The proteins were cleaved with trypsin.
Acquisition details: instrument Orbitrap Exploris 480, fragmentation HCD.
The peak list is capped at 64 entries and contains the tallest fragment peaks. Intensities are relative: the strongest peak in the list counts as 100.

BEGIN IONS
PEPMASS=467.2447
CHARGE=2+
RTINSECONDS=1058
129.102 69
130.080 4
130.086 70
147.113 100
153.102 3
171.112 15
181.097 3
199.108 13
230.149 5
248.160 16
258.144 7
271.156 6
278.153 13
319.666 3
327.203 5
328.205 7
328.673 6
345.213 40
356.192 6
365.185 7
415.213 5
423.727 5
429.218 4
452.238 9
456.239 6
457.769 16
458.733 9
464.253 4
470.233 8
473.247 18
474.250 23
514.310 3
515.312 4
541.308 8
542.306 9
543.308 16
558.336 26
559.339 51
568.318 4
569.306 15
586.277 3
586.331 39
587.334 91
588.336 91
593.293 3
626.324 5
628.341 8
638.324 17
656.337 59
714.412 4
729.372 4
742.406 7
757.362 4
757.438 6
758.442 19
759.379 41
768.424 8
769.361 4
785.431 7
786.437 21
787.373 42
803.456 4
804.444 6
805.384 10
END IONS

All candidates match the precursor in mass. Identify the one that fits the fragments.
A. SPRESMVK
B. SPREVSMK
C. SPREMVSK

B, namely SPREVSMK. Series b and y, matched ions: 6 for A, 11 for B and 6 for C.

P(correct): 0.99
Interpreted peaks: y1 (147.113) | y2 (278.153) | y3 (365.185) | y4 (464.253) | y5 (593.293) | y7++ (423.727) | b4 (470.233) | b5 (569.306) | b6 (656.337) | b6++ (328.673) | b7 (787.373) | y1-H2O (129.102) | y1-NH3 (130.086) | y7-NH3++ (415.213) | b6-H2O (638.324) | b6-H2O++ (319.666) | b7-H2O (769.361) | a5 (541.308) | a6 (628.341) | a7 (759.379) | precursor-NH3++ (458.733)